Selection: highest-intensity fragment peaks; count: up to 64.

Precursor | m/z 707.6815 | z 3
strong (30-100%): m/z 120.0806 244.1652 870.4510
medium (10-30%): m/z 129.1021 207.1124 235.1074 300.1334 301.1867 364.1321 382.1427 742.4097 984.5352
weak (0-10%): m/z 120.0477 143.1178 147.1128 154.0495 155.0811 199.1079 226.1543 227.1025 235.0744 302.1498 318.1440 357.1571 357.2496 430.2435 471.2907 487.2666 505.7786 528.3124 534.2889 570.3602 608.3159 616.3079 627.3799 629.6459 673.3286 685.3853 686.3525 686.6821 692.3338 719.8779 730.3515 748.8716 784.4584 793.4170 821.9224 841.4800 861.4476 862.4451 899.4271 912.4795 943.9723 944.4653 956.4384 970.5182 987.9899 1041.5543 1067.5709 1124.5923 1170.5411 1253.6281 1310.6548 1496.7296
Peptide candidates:
1. FSM[Oxidation]PGFKGEGPDVDVNLPKA: 99%
Calculated monoisotopic mass: 2120.0248 Da
Precursor mass error: -1.0 ppm
Matched intensity: 55%
Cleavages seen: 10 of 19
Protein: Neuroblast differentiation-associated protein AHNAK (AHNAK, Q09666)
Order not shown by the fragments: F1-S2, D12-A20
Peak labels:
F immonium 120.08
int. PG 155.08
a2+ 207.11
int. PK 226.15
int. SM[Oxidation] 235.07
b2+ 235.11
int. PGF 302.15
b3-CH4SO+ 318.14
b3-H2O+ 364.13
b3+ 382.14
int. PGFK 430.24
int. PGFKG 487.27
y10++ 534.29
int. PGFKGE 616.31
y18+++ 629.65
precursor-CH4SO+++ 686.35
precursor-CH4SO+++ M+1 686.68
y14++ 719.88
y15++ 793.42
y16++ 821.92
y17-H2O++ 861.45
y17++ 870.45
y18++ 943.97
y9+ 970.52
y10+ 1067.57
y11+ 1124.59
y12+ 1253.63
y13+ 1310.65

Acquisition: Sample origin: Homo sapiens. Sample conditions: clinical group: histologically normal; time: adult; material: lung; extract: SDS-PAGE gel protein fractionation; method: gel fractionation, LTQ Orbitrap Velos; fraction: 04. These are HCD spectra.